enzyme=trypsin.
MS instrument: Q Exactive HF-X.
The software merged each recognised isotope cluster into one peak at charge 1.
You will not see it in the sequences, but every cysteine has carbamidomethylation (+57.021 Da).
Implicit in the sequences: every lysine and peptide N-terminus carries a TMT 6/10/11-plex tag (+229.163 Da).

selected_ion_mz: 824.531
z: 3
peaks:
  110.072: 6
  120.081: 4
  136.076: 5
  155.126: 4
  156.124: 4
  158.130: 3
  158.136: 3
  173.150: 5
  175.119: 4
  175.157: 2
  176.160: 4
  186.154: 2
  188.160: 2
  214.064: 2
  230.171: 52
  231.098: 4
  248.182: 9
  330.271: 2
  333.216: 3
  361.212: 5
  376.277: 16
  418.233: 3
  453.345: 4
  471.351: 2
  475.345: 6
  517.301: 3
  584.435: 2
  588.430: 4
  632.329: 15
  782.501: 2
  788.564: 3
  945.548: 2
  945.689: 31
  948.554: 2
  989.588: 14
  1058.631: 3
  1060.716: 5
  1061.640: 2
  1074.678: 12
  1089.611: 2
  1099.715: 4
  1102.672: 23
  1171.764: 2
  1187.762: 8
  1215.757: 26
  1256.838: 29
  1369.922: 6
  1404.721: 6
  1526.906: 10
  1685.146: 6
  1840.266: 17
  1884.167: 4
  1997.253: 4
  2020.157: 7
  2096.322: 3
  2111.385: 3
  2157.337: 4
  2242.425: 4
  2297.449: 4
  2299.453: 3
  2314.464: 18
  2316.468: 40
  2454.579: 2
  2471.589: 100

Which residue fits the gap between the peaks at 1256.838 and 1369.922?
That is a gap of 113.084, so it matches leucine or isoleucine (L/I) (residue mass 113.084).

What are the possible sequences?
1) MGVDKIIPVDKLVK, 99%

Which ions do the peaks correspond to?
230.17: intact tag | 333.22: a_1 | 361.21: b_1 | 376.28: y_1 | 418.23: b_2 | 475.35: y_2 | 517.30: b_3 | 584.44: int. KII | 588.43: y_3 | 632.33: b_4 | 782.50: int. PVDKL | 945.69: y_4 | 989.59: b_5 | 1060.72: y_5 | 1074.68: a_6 | 1102.67: b_6 | 1187.76: a_7 | 1215.76: b_7 | 1256.84: y_7 | 1369.92: y_8 | 1526.91: b_10 | 1840.27: y_10 | 1884.17: b_11 | 1997.25: b_12 | 2096.32: b_13 | 2111.39: y_13 | 2471.59: prec

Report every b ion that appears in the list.
b1, b2, b3, b4, b5, b6, b7, b10, b11, b12 and b13.

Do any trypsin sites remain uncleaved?
Total missed: 2 (after K5 and K11).

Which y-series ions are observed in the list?
y1, y2, y3, y4, y5, y7, y8, y10 and y13.

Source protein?
Microtubule-associated protein RP/EB family member 1 (MAPRE1, Q15691), residues 85 to 98.